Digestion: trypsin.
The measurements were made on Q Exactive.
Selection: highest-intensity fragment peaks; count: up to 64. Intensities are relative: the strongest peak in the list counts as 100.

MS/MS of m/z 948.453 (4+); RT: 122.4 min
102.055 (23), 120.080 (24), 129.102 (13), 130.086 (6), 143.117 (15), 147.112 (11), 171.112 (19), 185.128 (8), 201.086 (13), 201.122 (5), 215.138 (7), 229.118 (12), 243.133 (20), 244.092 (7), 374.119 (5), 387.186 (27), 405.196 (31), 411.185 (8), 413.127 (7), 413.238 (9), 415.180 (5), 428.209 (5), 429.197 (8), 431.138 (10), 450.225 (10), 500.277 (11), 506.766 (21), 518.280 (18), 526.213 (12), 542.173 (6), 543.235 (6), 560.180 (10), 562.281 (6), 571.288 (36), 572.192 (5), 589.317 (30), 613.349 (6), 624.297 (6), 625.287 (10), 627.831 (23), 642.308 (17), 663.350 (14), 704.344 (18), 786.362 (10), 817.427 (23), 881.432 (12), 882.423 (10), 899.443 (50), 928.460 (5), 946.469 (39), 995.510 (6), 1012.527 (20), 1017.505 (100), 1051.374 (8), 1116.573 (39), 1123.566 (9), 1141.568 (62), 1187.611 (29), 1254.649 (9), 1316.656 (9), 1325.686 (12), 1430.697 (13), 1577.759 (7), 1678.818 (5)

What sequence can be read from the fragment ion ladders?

The precursor at m/z 948.453 with charge 4+ has a neutral mass of 3789.783 Da.

y ladder, read from the C-terminal end, beginning with water plus a proton (19.018):
y1 147.112: +128.094 = K
y3 405.196: +258.084 = a gap consistent with E + E
y4 518.280: +113.084 = L/I
y5 589.317: +71.037 = A
y6 704.344: +115.027 = D
y7 817.427: +113.083 = L/I
y8 946.469: +129.042 = E
y9 1017.505: +71.036 = A
y10 1116.573: +99.068 = V
y11 1187.611: +71.038 = A
y12 1316.656: +129.045 = E
y13 1430.697: +114.041 = N
y14 1577.759: +147.062 = F
y15 1678.818: +101.059 = T
Delta mass, final y ion to intact peptide (MH+): 2111.97 = a gap of unknown composition

b series | from N-terminus | start H+ (1.007):
b ion 428.209: +427.202 = a gap of unknown composition
b ion 543.235: +115.026 = D
b ion 642.308: +99.073 = V
b ion 786.362: +144.054 = a gap consistent with G + S
b ion 899.443: +113.081 = L/I
b ion 1012.527: +113.084 = L/I
b ion 1141.568: +129.041 = E
b ion 1254.649: +113.081 = L/I
b ion 1325.686: +71.037 = A

Given the precursor mass, the b ion at 1325.686 and the y ion at 1678.818 break bonds that are 787.29 apart: a gap of unknown composition

Together the steps give <gap 427.202>DV<gap 144.054>LLELA<gap 787.29>TFNEAVAELDAL<gap 258.084>K, with each open stretch written as its mass. Read L as L or I.

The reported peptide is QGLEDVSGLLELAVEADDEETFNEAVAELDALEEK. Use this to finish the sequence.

Gap 427.202 -> QGLE (427.207)
Gap 144.054 -> SG (144.053)
Gap 787.29 -> VEADDEE (787.287)
Gap 258.084 -> EE (258.085)
The whole peptide comes to 3789.784 Da, against 3789.783 measured.

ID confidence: 99%
Ion assignments:
immonium E	102.055
immonium F	120.080
y1-H2O	129.102
y1-NH3	130.086
GL-CO internal	143.117
y1	147.112
GL internal	171.112
LA internal	185.128
EA internal	201.086
VE-CO internal	201.122
LE-CO internal	215.138
VE internal	229.118
LE internal	243.133
NE internal	244.092
DEE internal	374.119
y3-H2O	387.186
y3	405.196
b4-NH3	411.185
GLLE internal	413.238
GLED internal	415.180
b4	428.209
AELD internal	429.197
EADD internal	431.138
y4	518.280
b5-NH3	526.213
b5	543.235
y5	589.317
b6-H2O	624.297
b6	642.308
y6	704.344
b8	786.362
y7	817.427
b9-H2O	881.432
b9-NH3	882.423
b9	899.443
y8-H2O	928.460
y8	946.469
b10	1012.527
y9	1017.505
y10	1116.573
b11-H2O	1123.566
b11	1141.568
y11	1187.611
b12	1254.649
y12	1316.656
b13	1325.686
y13	1430.697
y14	1577.759
y15	1678.818